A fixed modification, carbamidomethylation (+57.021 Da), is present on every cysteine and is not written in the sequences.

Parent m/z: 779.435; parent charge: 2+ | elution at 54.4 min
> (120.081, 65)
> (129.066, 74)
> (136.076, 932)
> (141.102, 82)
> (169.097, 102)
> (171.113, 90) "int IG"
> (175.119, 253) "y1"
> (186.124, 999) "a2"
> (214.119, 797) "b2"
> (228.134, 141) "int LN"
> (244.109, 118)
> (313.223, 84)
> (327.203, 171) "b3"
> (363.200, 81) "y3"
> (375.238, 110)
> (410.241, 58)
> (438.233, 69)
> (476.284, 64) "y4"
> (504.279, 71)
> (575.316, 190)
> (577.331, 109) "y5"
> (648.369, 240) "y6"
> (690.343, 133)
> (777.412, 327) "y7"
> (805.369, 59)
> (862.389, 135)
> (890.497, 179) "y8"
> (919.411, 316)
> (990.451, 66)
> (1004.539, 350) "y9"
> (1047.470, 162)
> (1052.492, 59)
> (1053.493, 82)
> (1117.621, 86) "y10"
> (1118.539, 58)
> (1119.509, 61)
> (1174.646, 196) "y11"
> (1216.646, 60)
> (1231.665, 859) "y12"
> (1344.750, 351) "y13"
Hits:
* NVIGGLNLEATLTSR, confident, 99%
Molecular formula: C66H116N20O23
Calculated monoisotopic mass: 1556.8522 Da
Backbone bonds with an ion: 12 of 14
Protein: Band 7 domain-containing protein (FRAAL2120, Q0RNW7)
Species: Frankia alni
Neutral mass: 1556.855 Da

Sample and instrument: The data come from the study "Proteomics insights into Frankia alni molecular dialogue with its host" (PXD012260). The sample was obtained from Frankia alni ACN14a. The sample: strain: ACN14a. The protein sample was treated with trypsin for digestion. MS instrument: Q Exactive.